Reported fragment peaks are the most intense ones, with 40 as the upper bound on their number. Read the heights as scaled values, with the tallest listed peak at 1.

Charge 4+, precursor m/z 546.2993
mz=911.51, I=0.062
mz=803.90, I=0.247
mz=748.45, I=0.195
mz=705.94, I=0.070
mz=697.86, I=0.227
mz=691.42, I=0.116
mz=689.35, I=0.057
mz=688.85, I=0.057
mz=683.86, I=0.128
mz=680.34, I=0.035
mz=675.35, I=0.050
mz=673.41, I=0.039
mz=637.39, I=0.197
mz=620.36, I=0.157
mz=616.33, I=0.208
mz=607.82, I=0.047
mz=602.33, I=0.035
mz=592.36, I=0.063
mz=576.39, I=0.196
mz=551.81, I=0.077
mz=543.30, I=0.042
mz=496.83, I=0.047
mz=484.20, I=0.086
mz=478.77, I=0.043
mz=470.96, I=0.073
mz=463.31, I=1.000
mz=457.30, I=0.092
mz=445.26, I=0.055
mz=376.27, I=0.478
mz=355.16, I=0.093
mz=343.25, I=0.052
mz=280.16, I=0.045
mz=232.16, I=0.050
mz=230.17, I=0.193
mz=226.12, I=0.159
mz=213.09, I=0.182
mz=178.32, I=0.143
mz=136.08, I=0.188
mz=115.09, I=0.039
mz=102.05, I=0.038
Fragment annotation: 376.27 (y1), 463.31 (y2), 232.16 (y2++), 576.39 (y3), 691.42 (y4), 748.45 (b4), 551.81 (b7++), 616.33 (b8++), 697.86 (b9++), 803.90 (b11++), 673.41 (y4-H2O), 478.77 (b6-NH3++), 543.30 (b7-NH3++), 607.82 (b8-NH3++), 688.85 (b9-H2O++), 689.35 (b9-NH3++), 213.09 (int. PD), 226.12 (int. PQ), 355.16 (int. PQE), 484.20 (int. PQEE), 102.05 (imm. E), 136.08 (imm. Y), 230.17 (intact tag)
Interpretation: LNYK(tmt)PQEEYPDLSK(tmt)
Probability: 99%
Modifications: a TMT 6/10/11-plex tag on K4 and a TMT 6/10/11-plex tag on K14
Monoisotopic mass: 2181.1723 Da
Matched intensity: 75%
Bonds covered: 8 of 13
Protein match: Creatine kinase M-type (Ckm, P07310)
Position in protein: 12-25
Organism: Mus musculus
Measured neutral mass: 2181.168 Da
Residues whose order the peaks leave open: L1-K4, P5-E7

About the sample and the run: The sample analysed here came from Mus musculus. Sample details: strain: C57BL/6J; material: quadriceps muscle; extract: TiO2 phosphopeptide enrichment (acetyl-lysine flow-through); sex: female; mixed groups: young, aged, aged + Corylin, pooled reference. Cleaved with trypsin. Recorded on Orbitrap Fusion Lumos.